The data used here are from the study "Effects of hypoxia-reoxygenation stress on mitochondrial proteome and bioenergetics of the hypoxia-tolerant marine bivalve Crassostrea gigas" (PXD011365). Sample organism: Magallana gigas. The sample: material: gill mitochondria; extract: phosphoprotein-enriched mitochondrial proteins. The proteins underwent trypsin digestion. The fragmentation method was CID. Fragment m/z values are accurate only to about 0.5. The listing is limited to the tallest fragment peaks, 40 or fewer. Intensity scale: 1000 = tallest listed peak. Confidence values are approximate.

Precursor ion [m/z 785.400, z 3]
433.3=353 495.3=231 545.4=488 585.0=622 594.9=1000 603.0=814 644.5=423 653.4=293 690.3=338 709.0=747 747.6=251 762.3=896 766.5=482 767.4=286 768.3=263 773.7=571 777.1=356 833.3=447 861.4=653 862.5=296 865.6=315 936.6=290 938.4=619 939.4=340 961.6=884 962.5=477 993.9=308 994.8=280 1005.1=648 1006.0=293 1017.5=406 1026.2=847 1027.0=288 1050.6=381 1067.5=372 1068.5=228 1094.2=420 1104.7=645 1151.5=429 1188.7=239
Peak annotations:
mz,ion
433.3,y4
545.4,b9^2
594.9,b10^2
644.5,b11^2
690.3,y6
709.0,b12^2
747.6,y13^2
833.3,b14^2
861.4,b7
862.5,b7 isotope
938.4,y8
939.4,y8 isotope
961.6,b16^2
1005.1,b17^2
1026.2,y18^2
1067.5,y9
1068.5,y9 isotope
1104.7,b19^2
1188.7,b10
Match: (cam)-FVSSNRLPMVVEFTQESAQK - moderate